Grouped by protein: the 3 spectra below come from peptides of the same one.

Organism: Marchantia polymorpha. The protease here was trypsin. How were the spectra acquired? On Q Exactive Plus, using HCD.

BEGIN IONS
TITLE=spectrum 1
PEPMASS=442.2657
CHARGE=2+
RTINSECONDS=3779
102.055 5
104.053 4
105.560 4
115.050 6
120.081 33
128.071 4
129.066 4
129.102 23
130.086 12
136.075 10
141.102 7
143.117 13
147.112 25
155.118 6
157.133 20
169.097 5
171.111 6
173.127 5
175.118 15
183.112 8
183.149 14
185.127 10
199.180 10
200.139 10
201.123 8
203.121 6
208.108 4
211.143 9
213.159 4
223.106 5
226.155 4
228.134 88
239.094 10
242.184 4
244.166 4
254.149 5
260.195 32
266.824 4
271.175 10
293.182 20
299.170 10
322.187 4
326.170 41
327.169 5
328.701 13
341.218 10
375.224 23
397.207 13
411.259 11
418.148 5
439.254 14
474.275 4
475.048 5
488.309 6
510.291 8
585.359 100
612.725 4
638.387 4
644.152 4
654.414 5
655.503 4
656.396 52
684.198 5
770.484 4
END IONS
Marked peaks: 147.11 = y1, 260.20 = y2, 375.22 = y3, 488.31 = y4, 585.36 = y5, 293.18 = y5++, 656.40 = y6, 328.70 = y6++, 115.05 = b2, 228.13 = b3, 299.17 = b4, 129.10 = y1-H2O, 130.09 = y1-NH3, 242.18 = y2-H2O, 638.39 = y6-H2O, 200.14 = a3, 271.18 = a4, 141.10 = internal-AP-CO, 143.12 = internal-GL-CO, 157.13 = internal-LA-CO, 169.10 = internal-AP, 171.11 = internal-GL, 183.15 = internal-PI-CO, 185.13 = internal-LA, 211.14 = internal-PI, 326.17 = internal-PID, 397.21 = internal-APID, 439.25 = internal-PIDL
Interpretation: GGLAPIDLK (99%)

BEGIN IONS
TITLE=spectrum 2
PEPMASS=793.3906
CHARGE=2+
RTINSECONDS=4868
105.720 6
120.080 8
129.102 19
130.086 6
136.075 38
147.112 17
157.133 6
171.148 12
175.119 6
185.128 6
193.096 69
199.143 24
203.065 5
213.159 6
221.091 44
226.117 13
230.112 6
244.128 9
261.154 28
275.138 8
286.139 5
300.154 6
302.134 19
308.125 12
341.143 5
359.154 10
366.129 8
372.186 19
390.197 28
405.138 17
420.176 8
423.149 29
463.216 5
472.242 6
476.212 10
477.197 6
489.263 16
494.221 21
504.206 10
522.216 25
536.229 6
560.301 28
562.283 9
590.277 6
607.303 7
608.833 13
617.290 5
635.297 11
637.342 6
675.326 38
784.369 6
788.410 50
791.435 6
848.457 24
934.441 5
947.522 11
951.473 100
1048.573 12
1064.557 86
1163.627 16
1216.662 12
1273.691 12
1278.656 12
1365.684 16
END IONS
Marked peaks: 147.11 = y1, 261.15 = y2, 390.20 = y3, 489.26 = y4, 560.30 = y5, 675.33 = y6, 788.41 = y7, 951.47 = y8, 1064.56 = y9, 1163.63 = y10, 1278.66 = y11, 1365.68 = y12, 221.09 = b2, 308.13 = b3, 423.15 = b4, 522.22 = b5, 635.30 = b6, 129.10 = y1-H2O, 130.09 = y1-NH3, 244.13 = y2-NH3, 372.19 = y3-H2O, 472.24 = y4-NH3, 934.44 = y8-NH3, 405.14 = b4-H2O, 504.21 = b5-H2O, 617.29 = b6-H2O, 193.10 = a2, 494.22 = a5, 607.30 = a6, 203.07 = internal-SD, 213.16 = internal-VL, 286.14 = internal-DAV, 300.15 = internal-LDA, 302.13 = internal-SDV, 366.13 = internal-YSD, 463.22 = internal-YLDA, 136.08 = Y immonium
Interpretation: GYSDVLYLDAVENK (99%)

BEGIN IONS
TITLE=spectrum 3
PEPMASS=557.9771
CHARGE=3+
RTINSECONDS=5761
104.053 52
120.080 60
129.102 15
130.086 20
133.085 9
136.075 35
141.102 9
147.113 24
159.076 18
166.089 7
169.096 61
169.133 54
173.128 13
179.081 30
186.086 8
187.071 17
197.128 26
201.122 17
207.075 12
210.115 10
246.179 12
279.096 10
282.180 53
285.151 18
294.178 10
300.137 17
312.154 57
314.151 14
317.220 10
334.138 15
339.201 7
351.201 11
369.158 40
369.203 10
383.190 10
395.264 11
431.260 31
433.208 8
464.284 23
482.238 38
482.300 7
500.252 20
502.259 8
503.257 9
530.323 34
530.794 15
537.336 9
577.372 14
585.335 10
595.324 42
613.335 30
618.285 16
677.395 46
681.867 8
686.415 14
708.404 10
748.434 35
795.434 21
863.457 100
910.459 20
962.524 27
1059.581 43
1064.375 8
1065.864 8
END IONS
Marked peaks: 147.11 = y1, 246.18 = y2, 317.22 = y3, 431.26 = y4, 530.32 = y5, 677.40 = y6, 339.20 = y6++, 748.43 = y7, 863.46 = y8, 962.52 = y9, 1059.58 = y10, 201.12 = b2, 500.25 = b5, 613.34 = b6, 129.10 = y1-H2O, 130.09 = y1-NH3, 314.15 = b3-H2O, 482.24 = b5-H2O, 595.32 = b6-H2O, 173.13 = a2, 141.10 = internal-PA-CO, 159.08 = internal-DA-CO, 169.10 = internal-PA, 169.13 = internal-PV-CO, 186.09 = internal-NA, 187.07 = internal-DA, 197.13 = internal-PV, 282.18 = internal-PAL, 300.14 = internal-MPA, 312.15 = internal-PVD, 334.14 = internal-DAF, 383.19 = internal-PVDA, 433.21 = internal-VDAF, 104.05 = M immonium, 120.08 = F immonium
Interpretation: LSMPALPVDAFVNAVK (99%)

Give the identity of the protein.
Branched-chain-amino-acid aminotransferase (AXG93_3719s1140, A0A176VQ00).

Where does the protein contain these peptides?
LSMPALPVDAFVNAVK (189-204), GGLAPIDLK (258-266), GYSDVLYLDAVENK (302-315).

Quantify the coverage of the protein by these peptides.
9% of the protein: 39 of 437 residues.